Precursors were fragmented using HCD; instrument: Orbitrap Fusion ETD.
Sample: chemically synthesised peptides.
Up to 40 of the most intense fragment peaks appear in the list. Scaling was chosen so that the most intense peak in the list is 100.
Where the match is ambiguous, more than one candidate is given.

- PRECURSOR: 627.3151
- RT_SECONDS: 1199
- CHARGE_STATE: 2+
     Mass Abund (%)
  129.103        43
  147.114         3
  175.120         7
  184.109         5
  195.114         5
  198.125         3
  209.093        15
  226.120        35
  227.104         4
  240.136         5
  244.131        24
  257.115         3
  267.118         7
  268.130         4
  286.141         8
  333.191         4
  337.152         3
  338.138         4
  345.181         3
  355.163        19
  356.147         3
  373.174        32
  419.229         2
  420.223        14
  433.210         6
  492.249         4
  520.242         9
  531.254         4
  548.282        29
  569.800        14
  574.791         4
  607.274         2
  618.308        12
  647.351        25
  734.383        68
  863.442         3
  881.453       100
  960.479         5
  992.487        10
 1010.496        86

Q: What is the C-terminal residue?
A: Arginine, symbol R.

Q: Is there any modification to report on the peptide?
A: The answer is no.

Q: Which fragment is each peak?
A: y1 = 175.120, b2-18 = 226.120, b2-17 = 227.104, b2 = 244.131, y3 = 333.191, a3 = 345.181, b3-18 = 355.163, b3-17 = 356.147, b3 = 373.174, y4 = 420.223, a4 = 492.249, b4 = 520.242, y5-17 = 531.254, y5 = 548.282, y10^2 = 569.800, b5 = 607.274, precursor-18^2 = 618.308, y6 = 647.351, y7 = 734.383, y8-18 = 863.442, y8 = 881.453, y9-18 = 992.487, y9 = 1010.496

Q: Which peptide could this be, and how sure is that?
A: DKEFSVQSSAR (confidence 99%)

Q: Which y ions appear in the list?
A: y1, y3, y4, y5, y6, y7, y8, y9 and y10.